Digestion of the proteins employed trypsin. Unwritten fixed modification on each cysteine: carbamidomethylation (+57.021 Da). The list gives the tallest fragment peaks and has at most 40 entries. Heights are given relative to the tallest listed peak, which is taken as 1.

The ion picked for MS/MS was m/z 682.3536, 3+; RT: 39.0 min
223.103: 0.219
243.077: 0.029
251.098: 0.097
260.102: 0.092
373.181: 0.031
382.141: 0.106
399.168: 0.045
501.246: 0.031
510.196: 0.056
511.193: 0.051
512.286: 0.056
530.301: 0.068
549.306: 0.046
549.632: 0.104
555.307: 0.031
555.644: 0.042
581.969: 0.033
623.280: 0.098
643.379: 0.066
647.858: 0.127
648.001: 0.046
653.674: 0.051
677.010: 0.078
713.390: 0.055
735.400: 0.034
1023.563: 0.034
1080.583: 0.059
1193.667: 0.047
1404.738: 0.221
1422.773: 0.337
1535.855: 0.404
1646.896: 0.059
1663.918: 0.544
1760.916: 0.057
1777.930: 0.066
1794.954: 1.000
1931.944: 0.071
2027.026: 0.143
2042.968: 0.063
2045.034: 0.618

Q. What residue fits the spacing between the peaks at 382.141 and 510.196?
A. The interval measures 128.055 and matches glutamine (Q), residue mass 128.059.

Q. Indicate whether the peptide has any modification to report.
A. No, nothing to report.

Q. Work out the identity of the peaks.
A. 1794.954 y15, 2045.034 precursor, 1663.918 y14, 1535.855 y13, 1422.773 y12, 647.858 y11 2+, 382.141 b3, 623.280 b5, 251.098 b2, 530.301 y4, 643.379 y5, 1777.930 y15-NH3, 1646.896 y14-NH3, 1080.583 y9, 510.196 b4, 512.286 y8 2+, 1193.667 y10, 555.644 y14 3+ 13C, 1023.563 y8, 501.246 MQIQ internal, 555.307 y14 3+

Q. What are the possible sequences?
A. SYMQIQTIGHDKLNQLR [firm, 99%]